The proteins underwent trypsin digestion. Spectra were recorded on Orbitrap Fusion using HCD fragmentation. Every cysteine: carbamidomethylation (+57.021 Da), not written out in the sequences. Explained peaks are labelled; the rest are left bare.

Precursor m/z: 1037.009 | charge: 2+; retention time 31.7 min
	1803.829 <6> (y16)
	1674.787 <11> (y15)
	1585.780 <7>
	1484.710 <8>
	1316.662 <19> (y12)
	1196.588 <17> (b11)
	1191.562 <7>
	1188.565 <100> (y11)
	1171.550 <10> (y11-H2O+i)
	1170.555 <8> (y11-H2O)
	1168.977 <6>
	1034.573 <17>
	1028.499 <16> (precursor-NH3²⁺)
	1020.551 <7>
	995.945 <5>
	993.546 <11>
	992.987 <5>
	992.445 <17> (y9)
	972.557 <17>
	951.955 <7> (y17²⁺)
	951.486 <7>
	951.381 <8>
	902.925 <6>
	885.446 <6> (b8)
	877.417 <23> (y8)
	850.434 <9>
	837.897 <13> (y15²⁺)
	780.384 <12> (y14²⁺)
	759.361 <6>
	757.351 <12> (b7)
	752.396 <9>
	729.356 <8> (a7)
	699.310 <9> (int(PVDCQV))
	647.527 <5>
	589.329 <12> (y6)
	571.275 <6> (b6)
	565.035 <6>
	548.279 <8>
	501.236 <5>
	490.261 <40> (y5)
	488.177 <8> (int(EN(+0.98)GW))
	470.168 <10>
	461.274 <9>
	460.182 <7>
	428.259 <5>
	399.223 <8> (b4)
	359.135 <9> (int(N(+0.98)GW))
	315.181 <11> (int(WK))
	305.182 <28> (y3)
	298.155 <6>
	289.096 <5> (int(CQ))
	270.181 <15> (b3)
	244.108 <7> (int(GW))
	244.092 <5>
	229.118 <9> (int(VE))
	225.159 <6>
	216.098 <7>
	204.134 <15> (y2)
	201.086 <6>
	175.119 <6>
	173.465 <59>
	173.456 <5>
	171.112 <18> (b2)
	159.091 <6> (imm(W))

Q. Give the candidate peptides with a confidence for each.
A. AVVEN(+0.98)GWKPVDCQVGQTGK
Assignment confidence: near certain

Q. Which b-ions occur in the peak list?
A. b2, b3, b4, b6, b7, b8 and b11.

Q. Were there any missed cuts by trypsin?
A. Zero missed sites.